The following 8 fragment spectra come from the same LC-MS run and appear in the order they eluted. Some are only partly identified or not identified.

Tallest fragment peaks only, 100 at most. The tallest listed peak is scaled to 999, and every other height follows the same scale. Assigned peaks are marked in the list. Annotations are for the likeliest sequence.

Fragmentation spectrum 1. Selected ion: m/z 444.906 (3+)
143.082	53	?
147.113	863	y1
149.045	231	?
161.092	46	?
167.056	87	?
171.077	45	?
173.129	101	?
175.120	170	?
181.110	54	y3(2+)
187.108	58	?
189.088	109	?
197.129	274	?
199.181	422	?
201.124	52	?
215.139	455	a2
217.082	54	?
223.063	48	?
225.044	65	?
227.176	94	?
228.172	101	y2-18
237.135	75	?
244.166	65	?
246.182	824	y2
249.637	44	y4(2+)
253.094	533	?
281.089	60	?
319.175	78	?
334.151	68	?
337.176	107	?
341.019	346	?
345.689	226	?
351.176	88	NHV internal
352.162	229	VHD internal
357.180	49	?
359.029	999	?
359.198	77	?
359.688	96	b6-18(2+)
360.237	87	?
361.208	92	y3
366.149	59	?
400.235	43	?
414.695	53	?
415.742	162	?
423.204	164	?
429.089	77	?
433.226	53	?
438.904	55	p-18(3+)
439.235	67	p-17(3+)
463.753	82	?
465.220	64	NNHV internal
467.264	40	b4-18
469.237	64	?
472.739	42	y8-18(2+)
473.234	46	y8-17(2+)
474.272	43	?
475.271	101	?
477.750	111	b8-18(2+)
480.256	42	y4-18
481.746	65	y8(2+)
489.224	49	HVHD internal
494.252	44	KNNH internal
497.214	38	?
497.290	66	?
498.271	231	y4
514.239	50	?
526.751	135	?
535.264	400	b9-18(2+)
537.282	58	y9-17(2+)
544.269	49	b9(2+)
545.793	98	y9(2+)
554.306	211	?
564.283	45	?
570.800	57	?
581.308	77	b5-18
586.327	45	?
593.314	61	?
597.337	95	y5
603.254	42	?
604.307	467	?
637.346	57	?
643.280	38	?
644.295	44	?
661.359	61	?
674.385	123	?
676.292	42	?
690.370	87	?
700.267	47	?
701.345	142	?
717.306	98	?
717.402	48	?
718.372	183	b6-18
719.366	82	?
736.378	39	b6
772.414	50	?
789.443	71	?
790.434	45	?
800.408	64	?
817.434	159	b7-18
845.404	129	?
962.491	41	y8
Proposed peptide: EIKNNHVHDVK
Posterior probability: 99%
Mods: none
Cleavages seen: 7 of 10
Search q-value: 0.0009

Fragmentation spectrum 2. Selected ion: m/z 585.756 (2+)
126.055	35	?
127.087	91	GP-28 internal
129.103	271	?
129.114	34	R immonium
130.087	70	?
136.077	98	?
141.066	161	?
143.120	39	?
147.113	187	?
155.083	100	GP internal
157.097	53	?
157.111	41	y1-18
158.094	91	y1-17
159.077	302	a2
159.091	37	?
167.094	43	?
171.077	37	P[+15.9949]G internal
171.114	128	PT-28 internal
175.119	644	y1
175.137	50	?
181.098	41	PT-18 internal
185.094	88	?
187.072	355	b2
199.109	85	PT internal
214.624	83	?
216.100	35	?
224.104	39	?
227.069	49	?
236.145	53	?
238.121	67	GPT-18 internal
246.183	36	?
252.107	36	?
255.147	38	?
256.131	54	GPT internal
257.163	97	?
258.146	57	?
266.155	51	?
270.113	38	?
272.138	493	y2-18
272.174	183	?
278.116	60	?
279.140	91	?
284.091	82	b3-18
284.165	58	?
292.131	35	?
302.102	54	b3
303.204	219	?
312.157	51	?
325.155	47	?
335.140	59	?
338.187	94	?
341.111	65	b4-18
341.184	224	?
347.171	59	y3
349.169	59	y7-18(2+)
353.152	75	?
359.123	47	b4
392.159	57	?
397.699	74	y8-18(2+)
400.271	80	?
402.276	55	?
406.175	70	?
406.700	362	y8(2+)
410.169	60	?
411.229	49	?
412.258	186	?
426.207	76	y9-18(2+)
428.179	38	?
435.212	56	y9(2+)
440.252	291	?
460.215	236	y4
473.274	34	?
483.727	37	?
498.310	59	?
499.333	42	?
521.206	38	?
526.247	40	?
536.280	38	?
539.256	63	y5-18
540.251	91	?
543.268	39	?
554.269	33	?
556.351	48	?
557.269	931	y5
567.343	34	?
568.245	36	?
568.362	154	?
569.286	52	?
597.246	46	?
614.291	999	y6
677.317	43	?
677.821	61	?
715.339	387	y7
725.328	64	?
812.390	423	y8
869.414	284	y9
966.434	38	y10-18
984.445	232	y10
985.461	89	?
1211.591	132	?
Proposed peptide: GEDGPTGPP[+15.9949]GDR
Posterior probability: 75%

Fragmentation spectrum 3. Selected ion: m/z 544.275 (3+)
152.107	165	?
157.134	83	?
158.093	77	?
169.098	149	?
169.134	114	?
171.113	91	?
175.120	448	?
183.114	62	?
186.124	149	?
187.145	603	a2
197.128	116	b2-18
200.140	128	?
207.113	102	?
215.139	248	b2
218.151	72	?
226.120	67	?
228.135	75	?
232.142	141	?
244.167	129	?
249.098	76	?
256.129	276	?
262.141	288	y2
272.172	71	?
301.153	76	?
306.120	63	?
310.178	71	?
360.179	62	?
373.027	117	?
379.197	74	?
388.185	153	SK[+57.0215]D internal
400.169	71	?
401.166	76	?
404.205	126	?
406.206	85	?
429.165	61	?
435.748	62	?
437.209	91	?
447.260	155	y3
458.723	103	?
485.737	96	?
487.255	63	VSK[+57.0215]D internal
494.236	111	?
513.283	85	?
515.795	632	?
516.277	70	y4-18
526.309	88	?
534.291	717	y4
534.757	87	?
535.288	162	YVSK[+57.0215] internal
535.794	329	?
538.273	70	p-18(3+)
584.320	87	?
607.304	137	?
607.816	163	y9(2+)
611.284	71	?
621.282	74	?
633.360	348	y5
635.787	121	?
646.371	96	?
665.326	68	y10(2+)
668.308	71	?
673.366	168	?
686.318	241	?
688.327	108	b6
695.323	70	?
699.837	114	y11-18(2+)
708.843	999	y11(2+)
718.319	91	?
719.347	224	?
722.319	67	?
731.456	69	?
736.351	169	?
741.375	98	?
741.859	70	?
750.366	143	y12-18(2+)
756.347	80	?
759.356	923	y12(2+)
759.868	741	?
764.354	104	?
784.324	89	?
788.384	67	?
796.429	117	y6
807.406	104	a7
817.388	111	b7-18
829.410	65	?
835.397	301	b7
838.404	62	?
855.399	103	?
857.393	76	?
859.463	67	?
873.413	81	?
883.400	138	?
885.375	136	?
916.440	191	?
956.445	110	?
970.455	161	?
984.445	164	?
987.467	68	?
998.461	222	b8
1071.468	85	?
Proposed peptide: LTSDRDFYVSK[+57.0215]DK
Posterior probability: 70%

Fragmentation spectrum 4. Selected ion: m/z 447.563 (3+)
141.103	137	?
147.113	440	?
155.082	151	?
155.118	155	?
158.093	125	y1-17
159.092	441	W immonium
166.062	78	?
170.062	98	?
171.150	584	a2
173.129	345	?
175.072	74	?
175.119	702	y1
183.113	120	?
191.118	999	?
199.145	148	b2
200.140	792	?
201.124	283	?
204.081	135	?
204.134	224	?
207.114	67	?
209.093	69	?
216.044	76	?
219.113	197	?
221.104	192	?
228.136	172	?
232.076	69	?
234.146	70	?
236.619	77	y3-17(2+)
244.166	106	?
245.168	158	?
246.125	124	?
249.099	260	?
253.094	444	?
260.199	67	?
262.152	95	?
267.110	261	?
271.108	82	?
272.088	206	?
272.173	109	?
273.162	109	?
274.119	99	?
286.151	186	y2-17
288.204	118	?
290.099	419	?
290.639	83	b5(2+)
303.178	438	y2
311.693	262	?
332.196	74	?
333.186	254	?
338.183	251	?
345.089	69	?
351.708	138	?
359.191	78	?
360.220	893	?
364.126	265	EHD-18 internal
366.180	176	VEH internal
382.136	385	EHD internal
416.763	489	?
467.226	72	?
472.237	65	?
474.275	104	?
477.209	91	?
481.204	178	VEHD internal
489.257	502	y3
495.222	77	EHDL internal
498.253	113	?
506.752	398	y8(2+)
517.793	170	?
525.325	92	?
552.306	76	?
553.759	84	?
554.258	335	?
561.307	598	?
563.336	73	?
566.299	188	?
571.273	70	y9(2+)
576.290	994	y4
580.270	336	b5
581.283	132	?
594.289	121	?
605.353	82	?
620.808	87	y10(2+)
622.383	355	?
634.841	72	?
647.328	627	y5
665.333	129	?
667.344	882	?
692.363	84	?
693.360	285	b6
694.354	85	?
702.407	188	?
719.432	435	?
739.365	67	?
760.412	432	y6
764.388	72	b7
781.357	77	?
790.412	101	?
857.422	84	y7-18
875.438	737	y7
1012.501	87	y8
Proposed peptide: VVEHDLASWQR as its M+1 isotope
Posterior probability: 99%
Mods: none
Cleavages seen: 10 of 10
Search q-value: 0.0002

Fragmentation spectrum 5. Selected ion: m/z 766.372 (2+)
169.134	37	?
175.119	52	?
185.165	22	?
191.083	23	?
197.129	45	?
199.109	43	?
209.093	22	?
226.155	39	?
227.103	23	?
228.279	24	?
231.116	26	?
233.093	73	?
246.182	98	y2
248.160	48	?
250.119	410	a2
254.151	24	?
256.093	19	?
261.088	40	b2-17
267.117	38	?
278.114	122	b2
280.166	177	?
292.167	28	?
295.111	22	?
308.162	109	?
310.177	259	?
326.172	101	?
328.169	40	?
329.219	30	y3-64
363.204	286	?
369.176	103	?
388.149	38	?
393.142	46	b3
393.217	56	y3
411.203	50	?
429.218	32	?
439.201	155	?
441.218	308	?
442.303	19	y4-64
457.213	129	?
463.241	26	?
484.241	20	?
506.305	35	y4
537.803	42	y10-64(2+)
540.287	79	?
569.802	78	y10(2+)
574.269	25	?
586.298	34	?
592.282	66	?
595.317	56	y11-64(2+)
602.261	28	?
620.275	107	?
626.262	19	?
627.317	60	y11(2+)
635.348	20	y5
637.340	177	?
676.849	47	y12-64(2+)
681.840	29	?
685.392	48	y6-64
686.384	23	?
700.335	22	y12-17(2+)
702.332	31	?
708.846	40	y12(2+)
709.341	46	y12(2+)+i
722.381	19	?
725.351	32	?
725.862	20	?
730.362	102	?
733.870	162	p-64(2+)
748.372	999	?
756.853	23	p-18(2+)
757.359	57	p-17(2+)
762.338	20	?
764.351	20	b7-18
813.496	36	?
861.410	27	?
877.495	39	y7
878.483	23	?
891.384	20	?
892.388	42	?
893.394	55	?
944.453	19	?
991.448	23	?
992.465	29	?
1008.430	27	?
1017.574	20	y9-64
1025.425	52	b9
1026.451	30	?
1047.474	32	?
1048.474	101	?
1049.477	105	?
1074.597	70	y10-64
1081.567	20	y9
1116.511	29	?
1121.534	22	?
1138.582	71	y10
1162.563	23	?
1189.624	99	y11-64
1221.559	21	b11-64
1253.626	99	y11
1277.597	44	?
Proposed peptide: NYDGGFKNELM[+15.9949]VK as its M+1 isotope
Posterior probability: 99%
Mods: oxidation on M11
Cleavages seen: 9 of 12
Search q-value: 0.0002

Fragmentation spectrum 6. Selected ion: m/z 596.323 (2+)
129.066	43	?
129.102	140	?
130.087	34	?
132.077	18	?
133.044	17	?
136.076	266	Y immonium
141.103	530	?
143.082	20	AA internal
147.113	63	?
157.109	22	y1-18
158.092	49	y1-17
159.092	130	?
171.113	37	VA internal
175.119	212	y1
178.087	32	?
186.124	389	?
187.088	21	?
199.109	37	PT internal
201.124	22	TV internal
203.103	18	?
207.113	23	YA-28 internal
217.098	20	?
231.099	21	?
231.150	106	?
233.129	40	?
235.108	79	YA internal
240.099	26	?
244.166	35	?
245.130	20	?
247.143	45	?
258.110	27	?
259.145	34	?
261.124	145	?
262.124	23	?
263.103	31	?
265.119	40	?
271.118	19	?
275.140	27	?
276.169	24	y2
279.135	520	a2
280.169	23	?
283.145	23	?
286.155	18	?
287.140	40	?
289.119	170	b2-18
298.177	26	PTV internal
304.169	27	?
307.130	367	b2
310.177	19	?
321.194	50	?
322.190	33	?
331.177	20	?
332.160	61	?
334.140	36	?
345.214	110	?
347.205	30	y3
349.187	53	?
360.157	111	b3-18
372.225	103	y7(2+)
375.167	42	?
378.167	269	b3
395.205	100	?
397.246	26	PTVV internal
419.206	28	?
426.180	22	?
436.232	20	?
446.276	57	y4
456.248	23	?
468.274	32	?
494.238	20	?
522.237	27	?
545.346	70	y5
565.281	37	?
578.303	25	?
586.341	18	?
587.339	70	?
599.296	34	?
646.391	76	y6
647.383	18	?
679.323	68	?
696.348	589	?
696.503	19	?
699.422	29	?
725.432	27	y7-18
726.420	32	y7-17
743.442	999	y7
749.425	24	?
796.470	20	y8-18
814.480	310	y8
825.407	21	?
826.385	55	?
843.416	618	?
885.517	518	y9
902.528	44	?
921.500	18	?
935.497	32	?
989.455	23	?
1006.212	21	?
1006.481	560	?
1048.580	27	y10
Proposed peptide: [+42.0106]-TYAAPTVVATR
Posterior probability: 80%

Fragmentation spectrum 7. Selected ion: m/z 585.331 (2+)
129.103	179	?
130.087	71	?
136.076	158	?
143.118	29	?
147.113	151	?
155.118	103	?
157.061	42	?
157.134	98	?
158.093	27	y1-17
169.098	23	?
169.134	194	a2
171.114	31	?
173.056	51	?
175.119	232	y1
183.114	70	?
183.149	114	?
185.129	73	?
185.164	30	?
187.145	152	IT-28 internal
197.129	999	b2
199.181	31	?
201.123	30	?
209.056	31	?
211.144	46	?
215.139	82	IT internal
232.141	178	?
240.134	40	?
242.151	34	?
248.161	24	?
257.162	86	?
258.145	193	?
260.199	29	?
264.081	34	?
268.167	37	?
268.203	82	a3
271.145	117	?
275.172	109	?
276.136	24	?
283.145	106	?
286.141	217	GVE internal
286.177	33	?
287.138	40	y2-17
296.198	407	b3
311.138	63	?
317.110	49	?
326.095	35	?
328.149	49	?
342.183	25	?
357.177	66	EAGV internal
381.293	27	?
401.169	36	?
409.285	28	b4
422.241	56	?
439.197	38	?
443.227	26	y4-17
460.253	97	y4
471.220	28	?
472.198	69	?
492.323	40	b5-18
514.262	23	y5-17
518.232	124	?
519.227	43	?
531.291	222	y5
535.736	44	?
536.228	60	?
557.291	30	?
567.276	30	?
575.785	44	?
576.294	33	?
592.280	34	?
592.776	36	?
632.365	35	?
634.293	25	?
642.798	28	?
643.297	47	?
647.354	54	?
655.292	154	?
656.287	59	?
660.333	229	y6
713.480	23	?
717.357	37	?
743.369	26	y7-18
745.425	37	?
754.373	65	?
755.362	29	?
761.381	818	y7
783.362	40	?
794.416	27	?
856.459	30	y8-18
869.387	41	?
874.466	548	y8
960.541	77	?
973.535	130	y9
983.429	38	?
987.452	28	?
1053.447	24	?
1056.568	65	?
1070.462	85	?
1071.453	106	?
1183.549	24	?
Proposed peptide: [+26.0157]-LGVITEAGVER
Posterior probability: 75%

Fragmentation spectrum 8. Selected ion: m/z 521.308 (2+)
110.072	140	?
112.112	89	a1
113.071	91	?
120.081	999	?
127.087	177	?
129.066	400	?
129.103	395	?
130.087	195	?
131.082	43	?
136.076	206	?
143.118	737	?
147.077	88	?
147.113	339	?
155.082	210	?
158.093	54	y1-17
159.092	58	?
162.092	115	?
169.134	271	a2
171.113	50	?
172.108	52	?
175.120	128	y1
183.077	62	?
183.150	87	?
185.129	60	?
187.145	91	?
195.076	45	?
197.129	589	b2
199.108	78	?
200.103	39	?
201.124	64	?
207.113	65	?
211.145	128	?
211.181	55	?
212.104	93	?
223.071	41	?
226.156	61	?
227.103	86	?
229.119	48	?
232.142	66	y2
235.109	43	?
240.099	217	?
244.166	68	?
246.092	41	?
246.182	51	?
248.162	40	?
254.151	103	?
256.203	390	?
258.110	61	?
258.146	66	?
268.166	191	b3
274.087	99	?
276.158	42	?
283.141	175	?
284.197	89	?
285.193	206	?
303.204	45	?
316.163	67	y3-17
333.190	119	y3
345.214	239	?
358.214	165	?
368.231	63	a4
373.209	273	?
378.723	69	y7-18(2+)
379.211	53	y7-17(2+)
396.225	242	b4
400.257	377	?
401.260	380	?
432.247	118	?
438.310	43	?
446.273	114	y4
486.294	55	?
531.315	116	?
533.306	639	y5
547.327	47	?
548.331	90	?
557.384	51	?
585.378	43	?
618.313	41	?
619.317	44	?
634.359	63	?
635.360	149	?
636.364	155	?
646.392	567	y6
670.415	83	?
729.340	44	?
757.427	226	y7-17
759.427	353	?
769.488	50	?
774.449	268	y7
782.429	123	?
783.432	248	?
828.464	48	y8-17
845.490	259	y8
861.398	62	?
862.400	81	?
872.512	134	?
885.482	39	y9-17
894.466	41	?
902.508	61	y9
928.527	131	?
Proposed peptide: [+26.0157]-LGAQLSLTGR
Posterior probability: 85%
Mods: an acetaldehyde adduct on the N-terminus
Cleavages seen: 9 of 9
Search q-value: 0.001

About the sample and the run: The material is from Bombyx mori. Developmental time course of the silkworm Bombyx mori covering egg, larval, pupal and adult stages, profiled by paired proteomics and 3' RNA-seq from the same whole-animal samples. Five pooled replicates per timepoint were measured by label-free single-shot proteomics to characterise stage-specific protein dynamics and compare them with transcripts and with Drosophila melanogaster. Conditions of this sample: material: whole animal; time: pupa, day 3 post-pupation; stage: pupa. Proteolysis: trypsin. Setup: Orbitrap Exploris 480, HCD.